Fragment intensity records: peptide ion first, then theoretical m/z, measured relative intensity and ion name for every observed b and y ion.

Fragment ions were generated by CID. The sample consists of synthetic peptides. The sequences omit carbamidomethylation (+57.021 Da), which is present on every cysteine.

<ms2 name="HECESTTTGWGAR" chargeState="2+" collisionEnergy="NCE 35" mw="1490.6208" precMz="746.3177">
<productMz>1225.527 936.453 1065.496 1354.569 267.109 849.421 647.326 546.278 556.182 1189.458 303.178 643.214 489.257 946.357 845.309 1317.516 677.788 659.262 427.139 1003.379 623.743 1246.479 246.156 613.267 748.374 425.214 502.193 372.634 468.730 533.252 324.167 423.158</productMz>
<y>100.0 34.0 26.6 23.4 23.2 18.7 16.6 15.0 14.4 9.1 7.7 7.2 5.1 4.3 4.0 3.9 3.8 3.8 3.5 2.8 2.1 1.6 1.4 1.2 0.8 0.6 0.6 0.5 0.4 0.3 0.3 0.1</y>
<ion>"y11" "y9" "y10" "y12" "b2" "y8" "y6" "y5" "b4" "b10" "y3" "b5" "y4" "b8" "b7" "b12" "y12^2+" "b12^2+" "b3" "b9" "b11^2+" "b11" "y2" "y11^2+" "y7" "y8^2+" "b9^2+" "b6^2+" "y9^2+" "y10^2+" "y6^2+" "b7^2+"</ion>
</ms2>

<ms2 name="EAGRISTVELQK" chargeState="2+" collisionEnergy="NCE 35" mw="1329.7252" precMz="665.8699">
<productMz>943.484 601.349 1056.568 1184.627 814.442 388.255 517.298 258.108 804.446 917.530 565.830 592.817 414.210 275.171 717.414 472.246 537.319 614.326 527.294 715.373 616.366 528.788 407.725 1073.631 1201.690 1130.653 459.269 201.087 359.211 358.190</productMz>
<y>100.0 73.2 68.3 63.8 44.1 30.5 23.7 18.2 12.7 10.6 9.6 8.8 8.2 7.6 7.1 7.0 6.8 6.8 6.6 6.6 6.4 5.0 2.2 1.7 1.5 1.4 1.3 1.3 1.2 0.8</y>
<ion>"b9" "y11^2+" "b10" "b11" "b8" "y3" "y4" "b3" "y7" "y8" "y10^2+" "b11^2+" "b4" "y2" "y6" "b9^2+" "y9^2+" "b6" "b5" "b7" "y5" "b10^2+" "b8^2+" "y9" "y11" "y10" "y8^2+" "b2" "y6^2+" "b7^2+"</ion>
</ms2>

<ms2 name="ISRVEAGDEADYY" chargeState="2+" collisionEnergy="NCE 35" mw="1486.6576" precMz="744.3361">
<productMz>653.799 1143.528 572.267 1028.501 345.145 585.336 957.464 656.373 828.421 903.337 1306.591 531.209 832.300 713.394 456.293 660.251 357.201 357.224 514.754 1032.379 479.235 1131.448 460.171 1287.549 775.278 414.714 1374.581 687.794 644.278</productMz>
<y>100.0 32.5 23.2 15.6 11.5 11.4 10.6 9.2 9.1 7.0 5.7 3.0 3.0 2.9 2.8 2.7 2.3 2.3 2.2 2.1 1.9 1.5 1.4 0.8 0.8 0.5 0.3 0.3 0.2</y>
<ion>"b12^2+" "b11" "b11^2+" "b10" "y2" "b5" "b9" "b6" "b8" "y8" "b12" "y4" "y7" "b7" "b4" "y5" "b7^2+" "b3" "b10^2+" "y9" "b9^2+" "y10" "y3" "y11" "y6" "b8^2+" "y12" "y12^2+" "y11^2+"</ion>
</ms2>

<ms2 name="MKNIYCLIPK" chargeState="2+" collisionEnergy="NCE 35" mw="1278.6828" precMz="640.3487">
<productMz>1036.532 1020.555 793.428 810.364 244.166 906.512 1133.585 260.143 470.334 487.270 574.828 374.186 357.250 923.448 518.770 567.296 650.333 462.228 1148.650 397.217</productMz>
<y>100.0 90.5 58.2 53.7 39.0 25.2 18.3 16.6 16.5 14.6 13.8 11.8 11.2 9.9 9.5 6.1 3.6 3.3 2.5 1.9</y>
<ion>"b8" "y8" "y6" "b6" "y2" "y7" "b9" "b2" "y4" "b4" "y9^2+" "b3" "y3" "b7" "b8^2+" "b9^2+" "b5" "b7^2+" "y9" "y6^2+"</ion>
</ms2>

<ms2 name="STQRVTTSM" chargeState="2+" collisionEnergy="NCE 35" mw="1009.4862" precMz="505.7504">
<productMz>673.363 774.410 473.247 237.090 237.127 572.315 861.442 431.225 338.138 439.186 822.414 189.087 411.711 150.058 694.355 538.254 462.234 387.709 347.681 337.185 317.146 923.461</productMz>
<y>100.0 95.2 92.6 66.2 66.2 55.1 51.2 41.3 40.7 32.8 27.5 19.0 17.7 15.1 12.4 9.7 7.1 6.2 2.4 1.5 1.3 0.5</y>
<ion>"b6" "b7" "b4" "y2" "b4^2+" "b5" "b8" "b8^2+" "y3" "y4" "y7" "b2" "y7^2+" "y1" "y6" "y5" "y8^2+" "b7^2+" "y6^2+" "b6^2+" "b3" "y8"</ion>
</ms2>

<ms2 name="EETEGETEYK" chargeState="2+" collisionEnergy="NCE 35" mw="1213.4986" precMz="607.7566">
<productMz>726.330 540.266 478.714 543.235 310.176 855.373 905.337 956.421 1085.463 1068.400 439.219 669.309 546.204 428.190 259.092 489.183 776.294 360.140 675.247 335.158</productMz>
<y>100.0 79.9 76.7 61.6 34.7 26.5 23.6 23.0 21.1 17.8 15.8 15.4 12.1 11.9 11.5 8.2 6.9 5.1 3.4 1.1</y>
<ion>"y6" "y4" "y8^2+" "y9^2+" "y2" "y7" "b8" "y8" "y9" "b9" "y3" "y5" "b5" "y7^2+" "b2" "b4" "b7" "b3" "b6" "y5^2+"</ion>
</ms2>

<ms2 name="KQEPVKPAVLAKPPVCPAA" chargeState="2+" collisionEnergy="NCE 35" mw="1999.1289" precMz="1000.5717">
<productMz>711.349 1290.724 1289.794 872.003 872.495 710.420 1161.699 977.578 956.048 1023.566 1614.940 839.444 1090.662 936.524 910.482 582.325 1418.819 1582.968 807.974 418.175 791.988 386.203 1122.634 614.297 878.509 920.529 709.913 1386.847 693.927 1193.671 1743.983 1742.999 581.353 1517.887 645.401 645.866 483.256 759.447 517.244 597.339 742.453 489.293 1483.900 512.286</productMz>
<y>100.0 80.6 70.7 36.7 36.7 23.6 15.9 11.4 10.1 10.0 9.9 9.5 8.6 8.0 7.6 6.6 6.5 5.2 5.2 4.3 4.2 3.8 2.7 2.7 2.7 2.5 2.3 2.0 1.9 1.5 1.3 1.0 1.0 0.7 0.5 0.5 0.5 0.4 0.3 0.2 0.1 0.1 0.1 0.1</y>
<ion>"y7" "y13" "b12" "b16^2+" "y17^2+" "b6" "b11" "b9" "b18^2+" "y10" "y16" "y8" "b10" "y18^2+" "y9" "b5" "y14" "b15" "y16^2+" "y4" "b15^2+" "b3" "y11" "y6" "b8" "b17^2+" "y14^2+" "b13" "b13^2+" "y12" "y17" "b16" "b11^2+" "y15" "b12^2+" "y13^2+" "b4" "y15^2+" "y5" "y12^2+" "b14^2+" "b9^2+" "b14" "y10^2+"</ion>
</ms2>

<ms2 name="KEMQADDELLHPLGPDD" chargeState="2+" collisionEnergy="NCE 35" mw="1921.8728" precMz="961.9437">
<productMz>1310.604 613.283 895.425 1173.546 1220.579 818.335 750.342 403.146 1105.552 703.308 760.874 1406.643 655.806 863.426 1520.741 1335.606 1060.462 789.385 346.124 976.510 516.230 704.332 1407.657 1665.742 1577.763 947.378 517.244 1794.785 588.281 1534.702 837.911 389.185 833.375 767.855 553.280 587.276 668.307 474.192 432.217</productMz>
<y>100.0 66.8 45.6 29.2 15.0 14.7 14.2 14.0 13.1 11.5 9.3 9.1 8.6 8.6 8.6 8.5 8.0 6.9 6.4 6.3 6.2 6.1 5.9 4.8 4.3 4.1 2.3 2.0 1.8 1.7 1.6 1.5 1.1 0.8 0.8 0.7 0.7 0.2 0.2</y>
<ion>"b11" "y6" "b16^2+" "b10" "y11" "b7" "y7" "y4" "y10" "b6" "b13^2+" "y13" "b11^2+" "y8" "b13" "y12" "b9" "b14^2+" "y3" "y9" "y5" "b12^2+" "b12" "y15" "b14" "b8" "b4" "y16" "b5" "y14" "b15^2+" "b3" "y15^2+" "y14^2+" "y10^2+" "b10^2+" "y12^2+" "b8^2+" "y8^2+"</ion>
</ms2>

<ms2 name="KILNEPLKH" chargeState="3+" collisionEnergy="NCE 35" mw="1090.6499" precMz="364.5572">
<productMz>482.285 425.743 247.658 494.309 156.077 469.313 737.394 199.132 598.356 397.256 369.201 808.493 284.172 242.186 355.270 623.351 299.682 695.409 312.179 348.208 850.478 235.160 404.750 142.589 178.139</productMz>
<y>100.0 56.3 37.8 17.4 12.5 8.4 3.7 3.5 3.1 3.1 2.4 2.1 1.8 1.6 1.5 1.1 0.7 0.6 0.6 0.3 0.1 0.1 0.1 0.1 0.1</y>
<ion>"y8^2+" "y7^2+" "y4^2+" "y4" "y1" "b4" "y6" "y3^2+" "b5" "y3" "y6^2+" "b7" "y2" "b2" "b3" "y5" "b5^2+" "b6" "y5^2+" "b6^2+" "y7" "b4^2+" "b7^2+" "y2^2+" "b3^2+"</ion>
</ms2>

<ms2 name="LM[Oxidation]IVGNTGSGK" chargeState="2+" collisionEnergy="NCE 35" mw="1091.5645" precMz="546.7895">
<productMz>832.452 719.368 620.300 261.127 374.211 473.279 490.247 563.278 360.188 449.235 530.301 348.188 644.344 291.166 946.466 979.488 204.134 282.143 745.391 889.445 802.413 416.730 225.121</productMz>
<y>100.0 58.1 55.0 42.2 27.4 19.4 11.2 4.4 3.9 3.6 2.6 1.8 1.6 1.5 1.4 1.3 1.0 0.9 0.9 0.8 0.7 0.6 0.1</y>
<ion>"y9" "y8" "y7" "b2" "b3" "b4" "y10^2+" "y6" "y8^2+" "y5" "b5" "y4" "b6" "y3" "b10" "y10" "y2" "y6^2+" "b7" "b9" "b8" "y9^2+" "y5^2+"</ion>
</ms2>

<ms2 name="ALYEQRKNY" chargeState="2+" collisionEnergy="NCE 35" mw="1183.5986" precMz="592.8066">
<productMz>502.270 1003.532 708.379 424.219 580.320 296.124 477.234 354.693 348.192 185.128 837.421 889.489 761.394 182.081 500.746 381.201 445.248 605.293 1000.485</productMz>
<y>100.0 26.2 7.6 7.0 6.2 5.3 3.5 3.3 3.0 3.0 2.1 1.7 1.4 1.3 1.0 0.5 0.5 0.5 0.3</y>
<ion>"b8^2+" "b8" "y5" "y3" "y4" "y2" "b4" "y5^2+" "b3" "b2" "y6" "b7" "b6" "y1" "y7^2+" "b6^2+" "b7^2+" "b5" "y7"</ion>
</ms2>

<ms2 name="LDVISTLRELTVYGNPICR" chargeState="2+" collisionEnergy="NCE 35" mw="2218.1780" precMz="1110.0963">
<productMz>879.414 1079.530 1321.657 1674.906 1192.614 545.286 716.351 978.483 1340.778 528.303 1027.578 898.536 1503.842 795.925 846.448 1140.662 1241.710 946.507 739.383 1053.554 1560.863 659.329 1885.043 889.965 441.271 1477.758 742.435 1023.040 780.935 886.483 943.025 752.424 661.332 335.150 629.350 328.187 514.293 1590.842 448.234 540.269 621.359 1691.890 1771.959 1991.074 1778.922</productMz>
<y>100.0 91.4 63.9 61.0 60.3 49.4 43.7 43.6 41.8 30.0 28.3 27.2 26.2 22.8 21.2 20.5 17.4 16.6 13.5 13.4 13.4 10.5 9.5 8.0 6.0 5.2 4.3 4.1 3.8 3.8 3.6 3.5 3.5 3.3 2.9 2.7 2.2 2.1 2.0 1.5 1.0 0.9 0.8 0.8 0.8</y>
<ion>"y7" "y9" "y11" "b15" "y10" "y4" "y6" "y8" "b12" "b5" "b9" "b8" "b13" "y13^2+" "y14^2+" "b10" "b11" "y16^2+" "y12^2+" "y18^2+" "b14" "y5" "b17" "y15^2+" "b4" "y12" "b7" "b18^2+" "b14^2+" "b16^2+" "b17^2+" "b13^2+" "y11^2+" "y2" "b6" "b3" "b9^2+" "y13" "y3" "y9^2+" "b11^2+" "y14" "b16" "y17" "y15"</ion>
</ms2>